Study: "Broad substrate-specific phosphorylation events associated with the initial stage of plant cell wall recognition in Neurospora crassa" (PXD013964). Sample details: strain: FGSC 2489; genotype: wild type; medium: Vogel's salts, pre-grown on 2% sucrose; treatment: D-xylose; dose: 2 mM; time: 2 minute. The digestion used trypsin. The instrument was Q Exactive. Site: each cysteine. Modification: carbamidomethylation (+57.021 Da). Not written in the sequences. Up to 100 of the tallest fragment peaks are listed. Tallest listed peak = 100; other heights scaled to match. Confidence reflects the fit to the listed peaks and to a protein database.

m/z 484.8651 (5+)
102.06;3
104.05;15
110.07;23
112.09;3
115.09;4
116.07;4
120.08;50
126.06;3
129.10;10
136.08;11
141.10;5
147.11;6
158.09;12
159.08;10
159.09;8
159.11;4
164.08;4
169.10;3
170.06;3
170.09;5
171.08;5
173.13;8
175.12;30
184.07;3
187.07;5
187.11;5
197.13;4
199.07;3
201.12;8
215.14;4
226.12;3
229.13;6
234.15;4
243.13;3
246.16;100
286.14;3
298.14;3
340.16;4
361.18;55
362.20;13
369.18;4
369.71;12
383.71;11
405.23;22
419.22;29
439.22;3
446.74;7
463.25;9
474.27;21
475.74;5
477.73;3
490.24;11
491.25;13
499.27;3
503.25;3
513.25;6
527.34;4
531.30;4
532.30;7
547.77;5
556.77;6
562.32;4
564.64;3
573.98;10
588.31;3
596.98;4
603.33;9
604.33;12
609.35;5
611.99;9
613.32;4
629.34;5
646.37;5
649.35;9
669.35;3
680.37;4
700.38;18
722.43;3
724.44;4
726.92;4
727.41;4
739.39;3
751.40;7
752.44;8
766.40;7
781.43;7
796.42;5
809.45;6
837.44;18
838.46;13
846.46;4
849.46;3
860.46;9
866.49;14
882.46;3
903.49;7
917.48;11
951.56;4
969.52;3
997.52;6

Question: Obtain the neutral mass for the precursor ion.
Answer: Computed: 2419.289 Da. Method: (m/z − 1.00728) × 5.

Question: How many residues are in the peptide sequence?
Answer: It contains 21 residues.

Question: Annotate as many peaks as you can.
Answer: y1 +R 175.12 | y2 +A 246.16 | y3 +D 361.18 | y4 +L 474.27 | y13++ 726.92 | b2 +AP 169.10 | b6 700.38 | b7 +H 837.44 | b7++ 419.22 | b9++ +MG 513.25 | b10++ +S 556.77 | b11++ +L 613.32 | b15++ 860.46 | b15+++ 573.98 | b16++ +N 917.48 | b16+++ 611.99 | y1-NH3 158.09 | y2-NH3 229.13 | b8-H2O++ 475.74 | b10-H2O++ 547.77 | b13-NH3++ 739.39 | a2 141.10 | internal-DA-CO 159.08 | internal-SL-CO 173.13 | internal-DA 187.07 | internal-SL 201.12 | internal-PQ 226.12 | internal-PQN 340.16 | internal-PFRVE 629.34 | internal-PFRVEH 766.40 | imm E 102.06 | imm M 104.05 | imm H 110.07 | imm R-NH3 112.09 | imm F 120.08 | y13++ isotope 727.41

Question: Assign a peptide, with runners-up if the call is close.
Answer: APFRVEHMGSLLRPQNLLDAR, probability 99%

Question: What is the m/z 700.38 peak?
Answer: What appears at m/z 700.38 is b6, namely the first 6 residues (APFRVE), charge 1+.

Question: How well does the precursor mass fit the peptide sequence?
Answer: m/z (calc) = 484.8654; error = -0.6 ppm.